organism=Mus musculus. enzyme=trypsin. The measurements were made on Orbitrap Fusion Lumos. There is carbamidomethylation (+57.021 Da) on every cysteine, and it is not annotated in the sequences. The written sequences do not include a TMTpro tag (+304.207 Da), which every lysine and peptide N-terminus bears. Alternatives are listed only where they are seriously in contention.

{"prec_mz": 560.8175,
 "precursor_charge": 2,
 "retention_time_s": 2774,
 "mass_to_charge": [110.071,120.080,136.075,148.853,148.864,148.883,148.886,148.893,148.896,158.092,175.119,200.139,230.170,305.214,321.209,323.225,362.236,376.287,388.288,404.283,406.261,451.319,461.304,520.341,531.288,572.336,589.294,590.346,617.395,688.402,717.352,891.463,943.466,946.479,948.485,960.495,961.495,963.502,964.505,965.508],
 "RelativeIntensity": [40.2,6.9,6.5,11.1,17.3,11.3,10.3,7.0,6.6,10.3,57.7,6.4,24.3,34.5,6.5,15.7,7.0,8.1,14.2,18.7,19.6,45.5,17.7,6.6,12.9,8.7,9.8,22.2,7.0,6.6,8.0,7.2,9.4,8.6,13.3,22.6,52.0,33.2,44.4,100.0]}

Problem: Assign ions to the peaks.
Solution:
- y1, 175.119
- y4, 531.288
- y6, 717.352
- b1, 404.283
- b2, 461.304
- b3, 590.346
- y1-NH3, 158.092
- b3-H2O, 572.336
- a1, 376.287
- cleaved tag, 305.214

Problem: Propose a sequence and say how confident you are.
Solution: VGELNER - 0.90

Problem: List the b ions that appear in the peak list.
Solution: b1, b2 and b3.

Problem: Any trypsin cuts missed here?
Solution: Missed sites: 0.

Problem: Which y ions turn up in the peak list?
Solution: y1, y4 and y6.

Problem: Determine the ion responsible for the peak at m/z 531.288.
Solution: Ion y4 is the peak at m/z 531.288: the last 4 residues (LNER), charge 1+.